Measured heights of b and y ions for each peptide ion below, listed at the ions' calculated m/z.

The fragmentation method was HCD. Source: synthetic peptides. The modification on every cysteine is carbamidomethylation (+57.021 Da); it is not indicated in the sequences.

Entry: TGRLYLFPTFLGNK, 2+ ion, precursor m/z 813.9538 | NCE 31
147.113	16	y1
261.156	30	y2
315.178	10	b3
318.177	57	y3
426.242	2	b7++
428.262	1	b4
431.261	31	y4
474.769	3	b8++
525.293	9	b9++
578.330	18	y5
591.325	7	b5
598.827	4	b10++
679.377	4	y6
683.880	2	b12++
704.409	33	b6
776.430	53	y7
851.477	100	b7
923.499	17	y8
948.530	2	b8
1036.583	7	y9
1049.578	30	b9
1196.646	40	b10
1199.646	6	y10
1309.730	33	b11
1312.730	3	y11
1366.752	20	b12
1480.795	11	b13

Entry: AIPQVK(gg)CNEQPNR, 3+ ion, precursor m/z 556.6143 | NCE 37
175.119	14	y1
185.128	8	b2
193.611	5	y3++
289.162	6	y2
386.215	100	y3
514.273	31	y4
580.267	4	y8++
629.802	2	y9++
643.316	16	y5
742.357	12	y11++
757.359	14	y6
917.389	25	y7
1159.527	17	y8
1258.596	16	y9
1386.654	2	y10

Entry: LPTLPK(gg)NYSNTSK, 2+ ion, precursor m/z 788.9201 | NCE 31
147.113	4	y1
211.144	12	b2
234.145	6	y2
312.192	42	b3
335.193	4	y3
425.276	11	b4
449.235	3	y4
528.259	1	y8++
536.267	7	y5
576.786	61	y9++
633.328	17	y10++
683.852	3	y11++
699.331	5	y6
732.378	41	y12++
764.466	2	b6
813.374	12	y7
1055.512	6	y8
1152.564	100	y9
1265.648	12	y10
1366.696	10	y11
1463.749	2	y12

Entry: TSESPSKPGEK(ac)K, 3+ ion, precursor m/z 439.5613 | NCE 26
147.113	4	y1
189.087	43	b2
300.671	20	y5++
317.218	14	y2
318.130	3	b3
364.719	5	y6++
405.162	4	b4
408.235	4	y7++
456.761	93	y8++
500.277	100	y9++
503.282	5	y4
564.798	68	y10++
600.335	62	y5
608.314	76	y11++
728.430	5	y6
815.462	7	y7
912.515	10	y8
999.547	3	y9

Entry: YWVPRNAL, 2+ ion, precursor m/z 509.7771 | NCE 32
132.102	1	y1
159.095	7	imm W
350.150	40	b2
473.283	3	y4
570.336	100	y5
669.404	74	y6
855.484	19	y7
887.452	1	b7

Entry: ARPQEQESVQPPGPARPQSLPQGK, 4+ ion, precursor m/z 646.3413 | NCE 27
228.146	3	b2
355.683	2	b6++
420.204	3	b7++
429.246	3	y4
444.918	4	y13+++
453.257	1	b4
463.720	7	b8++
477.269	31	y14+++
513.254	6	b9++
577.283	11	b10++
582.299	2	b5
589.836	2	y11++
618.346	3	y12++
625.810	2	b11++
666.873	26	y13++
710.358	3	b6
715.399	100	y14++
779.428	6	y15++
828.963	1	y16++
839.401	5	b7
926.433	8	b8
1025.501	10	b9
1153.560	11	b10

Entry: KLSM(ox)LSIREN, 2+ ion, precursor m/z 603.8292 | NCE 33
133.061	50	y1
242.186	58	b2
329.218	17	b3
418.204	25	y3
473.281	12	b8++
476.254	4	b4
483.240	4	y8++
531.289	21	y4
537.802	17	b9++
618.321	79	y5
676.370	4	b6
731.405	58	y6
789.454	4	b7
878.440	21	y7
965.472	100	y8
1078.556	38	y9